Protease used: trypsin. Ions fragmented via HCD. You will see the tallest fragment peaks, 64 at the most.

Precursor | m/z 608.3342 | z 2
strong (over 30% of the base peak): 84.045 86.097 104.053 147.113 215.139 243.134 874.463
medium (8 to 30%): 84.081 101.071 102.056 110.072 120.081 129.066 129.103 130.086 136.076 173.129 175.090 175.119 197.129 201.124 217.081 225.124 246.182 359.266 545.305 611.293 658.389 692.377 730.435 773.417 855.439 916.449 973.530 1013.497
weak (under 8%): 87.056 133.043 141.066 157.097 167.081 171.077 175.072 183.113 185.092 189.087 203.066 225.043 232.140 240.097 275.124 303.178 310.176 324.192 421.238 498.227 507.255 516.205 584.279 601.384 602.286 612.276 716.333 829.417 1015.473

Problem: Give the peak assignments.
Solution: 84.05 -> Imm-E-18, 84.08 -> Imm-K-17, 86.10 -> Imm-L/I, 87.06 -> Imm-N, 101.07 -> Imm-Q, 102.06 -> a1, 129.10 -> y1-18, 130.09 -> y1-17, 147.11 -> y1, 173.13 -> VT-28 internal, 183.11 -> VT-18 internal, 189.09 -> TD-28 internal, 201.12 -> VT internal, 215.14 -> a2, 217.08 -> TD internal, 225.12 -> b2-18, 243.13 -> b2, 246.18 -> y2, 324.19 -> b3-18, 359.27 -> y3, 658.39 -> y6, 773.42 -> y7, 874.46 -> y8, 973.53 -> y9

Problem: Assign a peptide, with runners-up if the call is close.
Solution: ELVTDGNQLVK (prob. 99%)

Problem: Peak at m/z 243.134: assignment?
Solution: The peak at m/z 243.134 is b2: the first 2 residues (EL), charge 1+.

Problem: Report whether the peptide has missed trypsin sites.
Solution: None were missed.

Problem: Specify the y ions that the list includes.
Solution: y1, y2, y3, y6, y7, y8 and y9.

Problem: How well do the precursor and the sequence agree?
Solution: The computed m/z is 608.3326; the error is therefore +2.6 ppm.